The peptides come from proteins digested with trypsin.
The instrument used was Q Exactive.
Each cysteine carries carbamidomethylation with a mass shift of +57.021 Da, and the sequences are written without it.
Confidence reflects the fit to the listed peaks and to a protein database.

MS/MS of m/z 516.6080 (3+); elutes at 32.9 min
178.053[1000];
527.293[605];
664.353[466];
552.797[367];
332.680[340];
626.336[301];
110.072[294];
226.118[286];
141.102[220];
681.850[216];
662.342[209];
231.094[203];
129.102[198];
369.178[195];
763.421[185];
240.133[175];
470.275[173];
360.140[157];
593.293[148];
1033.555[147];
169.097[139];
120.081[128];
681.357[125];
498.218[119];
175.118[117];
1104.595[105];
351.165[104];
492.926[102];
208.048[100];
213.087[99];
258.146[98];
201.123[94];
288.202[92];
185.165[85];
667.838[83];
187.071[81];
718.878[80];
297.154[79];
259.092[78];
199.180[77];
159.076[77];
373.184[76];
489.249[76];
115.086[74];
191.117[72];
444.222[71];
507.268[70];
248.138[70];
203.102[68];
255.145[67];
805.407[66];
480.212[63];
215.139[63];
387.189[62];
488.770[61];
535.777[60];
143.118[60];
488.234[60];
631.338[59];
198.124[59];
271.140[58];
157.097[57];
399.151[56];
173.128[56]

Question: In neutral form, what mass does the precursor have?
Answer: A neutral mass of 1546.802 Da follows from (m/z − 1.00728) × 3.

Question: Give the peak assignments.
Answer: 175.12 y1 +R | 470.28 y4 +PTP | 527.29 y5 +G | 664.35 y6 +H | 332.68 y6++ | 763.42 y7 +V | 488.77 y10++ +GGV | 1033.56 y11 +G | 1104.60 y12 +A | 552.80 y12++ | 626.34 y13++ +F | 492.93 y15+++ +PQ | 169.10 b2 +AP | 297.15 b3 +Q | 444.22 b4 +F | 255.15 y2-NH3 | 681.36 y14-H2O++ | 681.85 y14-NH3++ | 141.10 a2 | 129.10 int GV-CO | 157.10 int GV | 198.12 int PQ-CO | 226.12 int PQ | 271.14 int GGGV | 373.18 int PQF | 110.07 Imm-H | 120.08 Imm-F

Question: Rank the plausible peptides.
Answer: APQFAGGGVVHGPTPR (secure)